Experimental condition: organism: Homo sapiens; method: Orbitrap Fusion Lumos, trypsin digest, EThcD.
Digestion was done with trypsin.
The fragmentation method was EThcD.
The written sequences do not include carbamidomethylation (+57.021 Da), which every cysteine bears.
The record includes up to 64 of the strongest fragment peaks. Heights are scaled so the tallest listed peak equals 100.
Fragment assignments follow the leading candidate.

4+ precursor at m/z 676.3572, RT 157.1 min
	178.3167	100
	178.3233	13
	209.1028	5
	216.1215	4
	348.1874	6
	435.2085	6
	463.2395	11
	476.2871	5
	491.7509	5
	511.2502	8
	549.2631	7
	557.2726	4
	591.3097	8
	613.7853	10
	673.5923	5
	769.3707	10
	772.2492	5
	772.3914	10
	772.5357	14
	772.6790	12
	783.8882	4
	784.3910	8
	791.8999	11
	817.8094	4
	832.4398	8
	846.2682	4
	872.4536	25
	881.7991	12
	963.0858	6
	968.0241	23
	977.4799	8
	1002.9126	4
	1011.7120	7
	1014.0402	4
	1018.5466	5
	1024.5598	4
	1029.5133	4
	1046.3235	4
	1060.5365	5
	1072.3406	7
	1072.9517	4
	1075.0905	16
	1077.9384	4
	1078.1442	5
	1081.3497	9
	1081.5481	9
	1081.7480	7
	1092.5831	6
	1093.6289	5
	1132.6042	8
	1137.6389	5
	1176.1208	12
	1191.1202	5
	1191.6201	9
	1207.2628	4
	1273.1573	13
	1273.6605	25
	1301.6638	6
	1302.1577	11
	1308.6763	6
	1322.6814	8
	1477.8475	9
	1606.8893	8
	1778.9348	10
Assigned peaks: y10^2 = 557.2726, y14^2 = 791.8999, y18^2 = 1018.5466, z2 = 216.1215, z7 = 769.3707, z8^2 = 463.2395, z9^2 = 491.7509, z10^2 = 549.2631, z11^2 = 613.7853, z14^2 = 783.8882, z21^2 = 1191.1202, z23^3 = 872.4536, b2 = 209.1028, c9 = 1024.5598, c10 = 1137.6389, c13 = 1477.8475, c14 = 1606.8893, c16 = 1778.9348, c17^2 = 968.0241, c19^2 = 1075.0905, c20^2 = 1132.6042, c21^2 = 1176.1208, c23^2 = 1273.1573, z21^2 M+1 = 1191.6201, c23^2 M+1 = 1273.6605
Peptide: AHPDVFNILLQVLEDGRLTDSHGR
Chance of being right: 0.99
PTMs: none
Error: +2.2 ppm
Cleavages seen: 16 of 23
Order taken from the database: D4-F6, N7-L9, Q11-L13, L18-T19